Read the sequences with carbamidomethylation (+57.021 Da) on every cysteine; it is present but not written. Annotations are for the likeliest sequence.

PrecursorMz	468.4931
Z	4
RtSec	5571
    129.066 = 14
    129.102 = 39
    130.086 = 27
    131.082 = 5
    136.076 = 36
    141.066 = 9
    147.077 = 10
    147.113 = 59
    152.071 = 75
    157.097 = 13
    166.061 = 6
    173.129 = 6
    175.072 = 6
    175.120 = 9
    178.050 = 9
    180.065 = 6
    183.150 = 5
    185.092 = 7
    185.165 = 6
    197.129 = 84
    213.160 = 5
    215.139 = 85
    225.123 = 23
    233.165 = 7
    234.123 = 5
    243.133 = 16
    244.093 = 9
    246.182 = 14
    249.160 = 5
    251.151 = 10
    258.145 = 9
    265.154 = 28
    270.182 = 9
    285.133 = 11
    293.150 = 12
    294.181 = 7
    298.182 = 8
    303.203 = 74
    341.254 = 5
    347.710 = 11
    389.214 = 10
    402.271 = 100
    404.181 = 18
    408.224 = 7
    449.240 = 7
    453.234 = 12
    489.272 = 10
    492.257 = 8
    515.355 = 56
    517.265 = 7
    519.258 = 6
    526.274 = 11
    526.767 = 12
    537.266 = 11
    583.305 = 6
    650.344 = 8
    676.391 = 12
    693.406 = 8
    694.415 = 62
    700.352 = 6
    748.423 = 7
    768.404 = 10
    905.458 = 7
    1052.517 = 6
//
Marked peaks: y1 147.113 | y3 389.214 | y4 526.274 | y6 768.404 | y7 905.458 | y7(2+) 453.234 | y8 1052.517 | y8(2+) 526.767 | y9(2+) 583.305 | y11(2+) 700.352 | y1-18 129.102 | y1-17 130.086 | y2-17 258.145 | a2 183.150 | a3 270.182
Possible sequences: {"IPSSSSFLFHEIHNQK": 0.99}
Modifications: none
Chemical formula: C85H127N23O25
Theoretical neutral mass: 1869.9373 Da
Precursor mass error: +3.2 ppm
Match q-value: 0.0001
Species: Caenorhabditis elegans
Order taken from the database: I1-S5, S6-F7, E11-I12, N14-Q15

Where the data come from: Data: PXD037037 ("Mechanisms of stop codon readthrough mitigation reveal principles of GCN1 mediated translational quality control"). The study covers Caenorhabditis elegans and Homo sapiens. Proteolysis was carried out with trypsin. Instrument used: Q Exactive HF. Fragmentation used: HCD.